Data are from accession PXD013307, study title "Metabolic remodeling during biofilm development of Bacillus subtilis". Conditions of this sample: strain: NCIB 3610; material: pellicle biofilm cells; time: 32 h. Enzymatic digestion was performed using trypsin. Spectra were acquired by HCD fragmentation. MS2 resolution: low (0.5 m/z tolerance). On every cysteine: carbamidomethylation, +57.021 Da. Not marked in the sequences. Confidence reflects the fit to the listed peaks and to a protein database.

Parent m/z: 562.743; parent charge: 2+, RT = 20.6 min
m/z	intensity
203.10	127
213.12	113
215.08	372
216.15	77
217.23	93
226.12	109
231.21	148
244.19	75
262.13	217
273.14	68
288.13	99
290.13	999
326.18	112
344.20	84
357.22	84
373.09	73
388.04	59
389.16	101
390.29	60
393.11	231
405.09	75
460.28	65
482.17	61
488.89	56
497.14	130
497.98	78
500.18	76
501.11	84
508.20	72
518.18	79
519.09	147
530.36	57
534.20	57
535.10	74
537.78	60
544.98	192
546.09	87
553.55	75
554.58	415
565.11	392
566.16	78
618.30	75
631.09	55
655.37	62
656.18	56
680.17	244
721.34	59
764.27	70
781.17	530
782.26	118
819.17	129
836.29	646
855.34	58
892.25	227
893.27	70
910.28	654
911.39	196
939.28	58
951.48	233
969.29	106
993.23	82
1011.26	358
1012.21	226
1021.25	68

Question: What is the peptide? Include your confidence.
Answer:
1. LTETDGDMDK	firm, 99%

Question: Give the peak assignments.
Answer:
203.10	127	none
213.12	113	none
215.08	372	b2
216.15	77	none
217.23	93	none
226.12	109	none
231.21	148	none
244.19	75	none
262.13	217	y2
273.14	68	none
288.13	99	none
290.13	999	none
326.18	112	b3-H2O
344.20	84	b3
357.22	84	none
373.09	73	none
388.04	59	none
389.16	101	none
390.29	60	none
393.11	231	y3
405.09	75	none
460.28	65	none
482.17	61	none
488.89	56	none
497.14	130	y9-H2O(2+)
497.98	78	none
500.18	76	none
501.11	84	none
508.20	72	y4
518.18	79	none
519.09	147	none
530.36	57	none
534.20	57	none
535.10	74	none
537.78	60	none
544.98	192	none
546.09	87	none
553.55	75	none
554.58	415	p-NH3(2+)
565.11	392	y5
566.16	78	y5 M+1
618.30	75	none
631.09	55	none
655.37	62	none
656.18	56	none
680.17	244	y6
721.34	59	none
764.27	70	y7-NH3
781.17	530	y7
782.26	118	y7 M+1
819.17	129	none
836.29	646	none
855.34	58	none
892.25	227	y8-H2O
893.27	70	none
910.28	654	y8
911.39	196	y8 M+1
939.28	58	none
951.48	233	none
969.29	106	none
993.23	82	y9-H2O
1011.26	358	y9
1012.21	226	y9 M+1
1021.25	68	none

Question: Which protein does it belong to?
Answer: Elongation factor Ts (tsf, P80700), residues 26 to 35.

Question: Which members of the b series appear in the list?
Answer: b2 and b3.

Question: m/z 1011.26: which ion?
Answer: mz=1011.26; ion=y9; description=the last 9 residues (TETDGDMDK), charge 1+